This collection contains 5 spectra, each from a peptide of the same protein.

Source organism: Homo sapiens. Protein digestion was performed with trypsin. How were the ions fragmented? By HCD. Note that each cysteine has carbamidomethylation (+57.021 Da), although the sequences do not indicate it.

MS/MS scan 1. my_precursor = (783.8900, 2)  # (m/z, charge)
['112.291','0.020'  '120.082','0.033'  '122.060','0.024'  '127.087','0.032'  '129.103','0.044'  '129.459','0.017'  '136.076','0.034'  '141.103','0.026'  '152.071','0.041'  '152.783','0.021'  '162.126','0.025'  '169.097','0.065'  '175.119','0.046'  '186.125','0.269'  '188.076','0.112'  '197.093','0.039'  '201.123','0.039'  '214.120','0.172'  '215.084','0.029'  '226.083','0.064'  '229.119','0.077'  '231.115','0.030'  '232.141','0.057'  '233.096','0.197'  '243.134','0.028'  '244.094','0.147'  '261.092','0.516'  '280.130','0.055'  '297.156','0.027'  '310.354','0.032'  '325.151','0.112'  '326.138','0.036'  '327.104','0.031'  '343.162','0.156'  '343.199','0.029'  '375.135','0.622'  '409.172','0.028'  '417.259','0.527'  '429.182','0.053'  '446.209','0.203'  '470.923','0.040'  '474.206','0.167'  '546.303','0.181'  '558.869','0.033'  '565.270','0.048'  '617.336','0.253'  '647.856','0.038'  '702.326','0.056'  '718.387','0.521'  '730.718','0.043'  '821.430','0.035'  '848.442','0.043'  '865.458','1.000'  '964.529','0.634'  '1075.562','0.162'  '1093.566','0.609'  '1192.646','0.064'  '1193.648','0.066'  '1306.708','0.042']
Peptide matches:
#1 MENVEVFTAEGKGR - highly likely
Fragment annotation:
- y1, 175.119
- y2, 232.141
- y4, 417.259
- y5, 546.303
- y6, 617.336
- y7, 718.387
- y8, 865.458
- y9, 964.529
- y10, 1093.566
- y11, 1192.646
- b2, 261.092
- b3, 375.135
- b4, 474.206
- b6, 702.326
- y8-NH3, 848.442
- y10-H2O, 1075.562
- a2, 233.096
- a4, 446.209
- int GK, 186.125
- int VE-CO, 201.123
- int NV, 214.120
- int EN-H2O, 226.083
- int VE, 229.119
- int EN, 244.094
- int ENV-H2O, 325.151
- int ENV, 343.162
- Imm-F, 120.082
- y11 M+1, 1193.648

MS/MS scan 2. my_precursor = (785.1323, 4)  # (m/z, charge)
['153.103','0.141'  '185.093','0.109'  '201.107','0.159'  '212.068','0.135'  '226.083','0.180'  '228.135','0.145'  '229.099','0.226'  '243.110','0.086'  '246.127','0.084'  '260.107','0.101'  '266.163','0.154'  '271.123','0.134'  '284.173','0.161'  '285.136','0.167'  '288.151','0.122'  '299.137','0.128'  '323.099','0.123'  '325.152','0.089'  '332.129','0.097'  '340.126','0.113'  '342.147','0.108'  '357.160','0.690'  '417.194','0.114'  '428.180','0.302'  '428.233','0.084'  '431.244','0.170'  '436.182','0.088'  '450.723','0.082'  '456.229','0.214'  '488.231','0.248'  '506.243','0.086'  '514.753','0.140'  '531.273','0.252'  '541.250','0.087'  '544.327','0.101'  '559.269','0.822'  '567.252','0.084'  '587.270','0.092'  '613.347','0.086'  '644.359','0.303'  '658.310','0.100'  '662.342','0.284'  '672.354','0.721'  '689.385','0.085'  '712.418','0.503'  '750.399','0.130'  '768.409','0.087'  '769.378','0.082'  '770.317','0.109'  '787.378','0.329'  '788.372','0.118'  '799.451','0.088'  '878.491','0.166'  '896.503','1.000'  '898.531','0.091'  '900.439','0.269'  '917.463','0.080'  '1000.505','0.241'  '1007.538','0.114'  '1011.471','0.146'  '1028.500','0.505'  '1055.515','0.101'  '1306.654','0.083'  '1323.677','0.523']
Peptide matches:
#1 MREAALNNQPMQVMAEPSNEPSPALFHK - almost certain
Fragment annotation:
- y2, 284.173
- y3, 431.244
- y4, 544.327
- y6, 712.418
- y7, 799.451
- y8, 896.503
- y12, 1323.677
- y12^2, 662.342
- y19^2, 1055.515
- b2, 288.151
- b3, 417.194
- b4, 488.231
- b5, 559.269
- b6, 672.354
- b8, 900.439
- b8^2, 450.723
- b9, 1028.500
- b9^2, 514.753
- y2-H2O, 266.163
- y8-H2O, 878.491
- y9-H2O, 1007.538
- y12-NH3, 1306.654
- b2-NH3, 271.123
- b7-NH3, 769.378
- b9-NH3, 1011.471
- b9-NH3^2, 506.243
- a5, 531.273
- a6, 644.359
- a9, 1000.505
- int PS, 185.093
- int LN, 228.135
- int NQ, 243.110
- int MQ, 260.107
- int FH, 285.136
- int PSN, 299.137
- int MAE, 332.129
- int QPM, 357.160
- int EPSN, 428.180
- int PMQV, 456.229
- int PMQVM, 587.270
- int PMQVMA, 658.310

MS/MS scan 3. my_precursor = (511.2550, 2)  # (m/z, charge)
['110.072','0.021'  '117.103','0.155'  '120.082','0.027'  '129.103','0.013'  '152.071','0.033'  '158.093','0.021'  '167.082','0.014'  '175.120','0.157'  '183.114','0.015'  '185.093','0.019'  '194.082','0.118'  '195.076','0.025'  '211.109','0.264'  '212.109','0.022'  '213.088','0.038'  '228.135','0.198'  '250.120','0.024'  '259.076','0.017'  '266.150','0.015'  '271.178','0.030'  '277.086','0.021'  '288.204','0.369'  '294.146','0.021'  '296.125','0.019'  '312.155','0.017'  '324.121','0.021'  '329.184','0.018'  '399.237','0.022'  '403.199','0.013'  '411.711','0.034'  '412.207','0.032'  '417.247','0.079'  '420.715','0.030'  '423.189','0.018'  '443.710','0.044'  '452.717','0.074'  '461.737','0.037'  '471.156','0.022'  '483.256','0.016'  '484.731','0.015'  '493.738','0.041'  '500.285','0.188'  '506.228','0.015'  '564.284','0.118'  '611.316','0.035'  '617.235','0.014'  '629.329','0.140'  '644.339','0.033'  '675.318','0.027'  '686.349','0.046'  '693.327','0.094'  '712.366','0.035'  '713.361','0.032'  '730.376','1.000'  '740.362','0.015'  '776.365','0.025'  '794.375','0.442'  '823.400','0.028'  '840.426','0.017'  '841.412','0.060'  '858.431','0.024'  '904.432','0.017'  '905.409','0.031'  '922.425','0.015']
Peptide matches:
#1 VQTEM[Oxidation]ELR - almost certain
Fragment annotation:
- y1, 175.120
- y2, 288.204
- y3, 417.247
- y4, 564.284
- y5, 693.327
- y6, 794.375
- b2, 228.135
- b3, 329.184
- y1-NH3, 158.093
- y2-NH3, 271.178
- y3-H2O, 399.237
- y4-CH4SO, 500.285
- y5-CH4SO, 629.329
- y5-H2O, 675.318
- y6-CH4SO, 730.376
- y6-H2O, 776.365
- y7-CH4SO, 858.431
- y7-H2O, 904.432
- y7-NH3, 905.409
- y7-H2O^2, 452.717
- b2-NH3, 211.109
- b3-NH3, 312.155
- int EM[Oxidation]-H2O, 259.076
- int EM[Oxidation], 277.086

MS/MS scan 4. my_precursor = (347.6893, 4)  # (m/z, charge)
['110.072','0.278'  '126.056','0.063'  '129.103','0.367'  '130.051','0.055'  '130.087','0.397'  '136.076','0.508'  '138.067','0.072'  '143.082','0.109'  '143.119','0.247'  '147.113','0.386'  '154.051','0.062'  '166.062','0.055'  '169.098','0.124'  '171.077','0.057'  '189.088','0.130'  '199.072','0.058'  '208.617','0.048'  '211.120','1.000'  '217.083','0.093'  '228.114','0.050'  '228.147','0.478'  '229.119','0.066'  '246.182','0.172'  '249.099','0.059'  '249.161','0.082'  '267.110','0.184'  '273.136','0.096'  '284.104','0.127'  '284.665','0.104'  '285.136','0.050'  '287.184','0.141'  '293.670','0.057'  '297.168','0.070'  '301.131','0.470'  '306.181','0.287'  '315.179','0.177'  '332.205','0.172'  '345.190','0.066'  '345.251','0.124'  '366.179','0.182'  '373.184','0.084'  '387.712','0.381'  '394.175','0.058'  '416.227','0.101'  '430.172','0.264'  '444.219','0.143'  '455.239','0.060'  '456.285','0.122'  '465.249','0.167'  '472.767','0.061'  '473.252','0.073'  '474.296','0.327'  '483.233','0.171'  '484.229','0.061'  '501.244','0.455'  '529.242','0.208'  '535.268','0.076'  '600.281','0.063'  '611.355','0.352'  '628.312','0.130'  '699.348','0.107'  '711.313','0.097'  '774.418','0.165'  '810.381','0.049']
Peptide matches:
#1 ARSEGLYHEVVK - almost certain
Fragment annotation:
- y1, 147.113
- y2, 246.182
- y3, 345.251
- y4, 474.296
- y5, 611.355
- y5^2, 306.181
- y6, 774.418
- y6^2, 387.712
- y8^2, 472.767
- b2, 228.147
- b3, 315.179
- b4, 444.219
- b5, 501.244
- y1-H2O, 129.103
- y1-NH3, 130.087
- y4-H2O, 456.285
- b2-NH3, 211.120
- b3-H2O, 297.168
- b5-H2O, 483.233
- a3, 287.184
- a4, 416.227
- a5, 473.252
- int SE-CO, 189.088
- int SE-H2O, 199.072
- int SE, 217.083
- int EV, 229.119
- int HE-H2O, 249.099
- int HE, 267.110
- int YH-CO, 273.136
- int YH, 301.131
- int HEV, 366.179
- int RSE, 373.184
- int YHE, 430.172
- int HEVV, 465.249
- int YHEV, 529.242
- Imm-H, 110.072
- Imm-Y, 136.076

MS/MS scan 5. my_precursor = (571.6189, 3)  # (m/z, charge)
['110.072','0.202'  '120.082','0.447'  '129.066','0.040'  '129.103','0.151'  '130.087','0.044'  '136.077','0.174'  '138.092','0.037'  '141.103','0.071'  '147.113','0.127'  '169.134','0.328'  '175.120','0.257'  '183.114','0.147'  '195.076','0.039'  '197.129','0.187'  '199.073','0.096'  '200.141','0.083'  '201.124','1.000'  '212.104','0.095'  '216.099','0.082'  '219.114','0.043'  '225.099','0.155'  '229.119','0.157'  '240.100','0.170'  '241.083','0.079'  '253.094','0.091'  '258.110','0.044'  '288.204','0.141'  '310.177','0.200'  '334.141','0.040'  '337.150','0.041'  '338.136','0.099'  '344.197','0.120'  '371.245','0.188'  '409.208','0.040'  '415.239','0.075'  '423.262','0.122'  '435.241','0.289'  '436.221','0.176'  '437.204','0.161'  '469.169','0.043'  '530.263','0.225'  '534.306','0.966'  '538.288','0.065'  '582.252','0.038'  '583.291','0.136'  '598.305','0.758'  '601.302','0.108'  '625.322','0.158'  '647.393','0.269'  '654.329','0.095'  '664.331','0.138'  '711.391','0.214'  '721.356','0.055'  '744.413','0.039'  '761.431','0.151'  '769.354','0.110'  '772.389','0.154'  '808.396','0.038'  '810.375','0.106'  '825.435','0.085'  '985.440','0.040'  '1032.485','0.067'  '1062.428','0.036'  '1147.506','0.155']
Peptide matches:
#1 QEPVFADTNIYM[Oxidation]LR - almost certain
Fragment annotation:
- y1, 175.120
- y2, 288.204
- y3, 435.241
- y4, 598.305
- y5, 711.391
- y6, 825.435
- b2, 258.110
- b5, 601.302
- y3-CH4SO, 371.245
- y4-CH4SO, 534.306
- y5-CH4SO, 647.393
- y6-CH4SO, 761.431
- b2-H2O, 240.100
- b2-NH3, 241.083
- b3-H2O, 337.150
- b3-NH3, 338.136
- b4-H2O, 436.221
- b4-NH3, 437.204
- b5-H2O, 583.291
- b6-H2O, 654.329
- b7-H2O, 769.354
- b9-NH3, 985.440
- int FAD, 334.141
- int PVF, 344.197
- int PVFA, 415.239
- int PVFAD, 530.263
- Imm-F, 120.082
- Imm-Y, 136.077

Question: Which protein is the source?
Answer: Histone-lysine N-methyltransferase SMYD1 (SMYD1, Q8NB12).

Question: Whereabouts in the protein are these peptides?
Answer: MENVEVFTAEGKGR (6-19), ARSEGLYHEVVK (319-330), QEPVFADTNIYMLR (339-352), VQTEMELR (442-449), MREAALNNQPMQVMAEPSNEPSPALFHK (461-488).

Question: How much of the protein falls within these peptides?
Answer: 76 of 490 residues covered (16%).